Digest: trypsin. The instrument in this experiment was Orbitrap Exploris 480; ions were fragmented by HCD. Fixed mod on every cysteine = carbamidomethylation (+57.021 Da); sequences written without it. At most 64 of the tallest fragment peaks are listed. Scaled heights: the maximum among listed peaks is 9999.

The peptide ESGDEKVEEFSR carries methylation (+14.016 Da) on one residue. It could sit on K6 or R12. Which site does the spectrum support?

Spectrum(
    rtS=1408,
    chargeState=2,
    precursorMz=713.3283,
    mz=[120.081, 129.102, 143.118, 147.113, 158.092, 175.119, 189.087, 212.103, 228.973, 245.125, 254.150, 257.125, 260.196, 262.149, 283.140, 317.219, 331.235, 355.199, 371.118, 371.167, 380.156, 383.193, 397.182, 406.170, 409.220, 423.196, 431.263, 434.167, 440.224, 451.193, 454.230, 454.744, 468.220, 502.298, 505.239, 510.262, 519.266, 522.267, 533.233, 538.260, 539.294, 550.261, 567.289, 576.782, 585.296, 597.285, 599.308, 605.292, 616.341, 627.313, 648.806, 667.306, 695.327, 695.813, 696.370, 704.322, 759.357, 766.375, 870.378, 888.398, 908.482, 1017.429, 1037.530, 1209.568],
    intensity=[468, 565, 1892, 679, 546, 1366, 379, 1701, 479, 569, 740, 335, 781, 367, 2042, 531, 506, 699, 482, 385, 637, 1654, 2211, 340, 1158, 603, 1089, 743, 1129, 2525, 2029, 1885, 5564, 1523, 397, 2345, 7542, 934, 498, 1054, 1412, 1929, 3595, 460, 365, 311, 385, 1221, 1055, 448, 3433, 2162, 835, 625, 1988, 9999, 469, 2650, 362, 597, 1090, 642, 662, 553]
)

The ion evidence from y1 at 175.119, y5 at 667.306 and y6 at 766.375 matches a modified K6 and not a modification on R12. The modification lies on K6, hence ESGDEK[+14.0157]VEEFSR.

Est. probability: 90%
Annotation: 120.081 imm. F, 158.092 y1-NH3, 175.119 y1, 189.087 a2, 245.125 y2-NH3, 262.149 y2, 371.118 b4-H2O, 409.220 y3, 454.744 y7^2, 510.262 y8-H2O^2, 519.266 y8^2, 538.260 y4, 576.782 y9^2, 605.292 y10^2, 648.806 y11^2, 667.306 y5, 704.322 precursor-H2O^2, 759.357 b7, 766.375 y6, 870.378 b8-H2O, 888.398 b8, 908.482 y7, 1017.429 b9, 1037.530 y8, 1209.568 y10